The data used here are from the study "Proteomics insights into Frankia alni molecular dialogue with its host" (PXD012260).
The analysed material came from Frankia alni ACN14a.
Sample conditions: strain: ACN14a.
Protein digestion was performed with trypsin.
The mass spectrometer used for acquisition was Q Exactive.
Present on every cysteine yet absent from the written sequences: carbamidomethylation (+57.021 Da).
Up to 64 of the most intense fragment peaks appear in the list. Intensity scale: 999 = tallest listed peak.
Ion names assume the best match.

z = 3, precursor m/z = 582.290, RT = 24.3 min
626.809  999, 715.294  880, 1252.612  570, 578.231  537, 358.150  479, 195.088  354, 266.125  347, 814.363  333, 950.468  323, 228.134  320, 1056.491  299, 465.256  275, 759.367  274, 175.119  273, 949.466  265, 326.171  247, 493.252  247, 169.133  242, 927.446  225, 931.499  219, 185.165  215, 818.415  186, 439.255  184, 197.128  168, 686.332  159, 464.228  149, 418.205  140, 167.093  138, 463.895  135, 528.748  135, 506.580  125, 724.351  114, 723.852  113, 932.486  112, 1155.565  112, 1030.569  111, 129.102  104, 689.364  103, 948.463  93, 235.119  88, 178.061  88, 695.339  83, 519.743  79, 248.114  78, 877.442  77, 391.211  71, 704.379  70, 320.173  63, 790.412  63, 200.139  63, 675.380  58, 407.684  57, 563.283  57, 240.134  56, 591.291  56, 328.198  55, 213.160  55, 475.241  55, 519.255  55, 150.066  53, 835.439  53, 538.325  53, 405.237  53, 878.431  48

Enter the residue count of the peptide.
Residue count: 16.

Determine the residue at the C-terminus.
R (arginine).

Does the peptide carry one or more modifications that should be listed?
The answer is no.

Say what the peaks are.
175.119 [y1 +R], 418.205 [y3 +NE], 578.231 [y4 +C], 715.294 [y5 +H], 358.150 [y5++], 814.363 [y6 +V], 407.684 [y6++], 927.446 [y7 +L], 464.228 [y7++], 1056.491 [y8 +E], 528.748 [y8++], 1155.565 [y9 +V], 1252.612 [y10 +P], 626.809 [y10++], 695.339 [y11++ +H], 723.852 [y12++ +G], 759.367 [y13++ +A], 506.580 [y13+++], 563.283 [y15+++ +GI], 228.134 [b3 +GGI], 493.252 [b6 +AGH], 818.415 [b9 +PVE], 931.499 [b10 +L], 1030.569 [b11 +V], 519.743 [y8-H2O++], 686.332 [y11-H2O++], 475.241 [b6-H2O], 200.139 [a3], 465.256 [a6], 167.093 [int. GH-CO], 169.133 [int. PV-CO], 185.165 [int. LV-CO], 195.088 [int. GH], 197.128 [int. PV], 213.160 [int. LV], 235.119 [int. HP], 266.125 [int. AGH], 326.171 [int. PVE], 391.211 [int. GHPV], 439.255 [int. PVEL], 538.325 [int. PVELV], 675.380 [int. PVELVH], 724.351 [y12++ iso1]

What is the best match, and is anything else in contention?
{"GGIAGHPVELVHCNER": "99%"}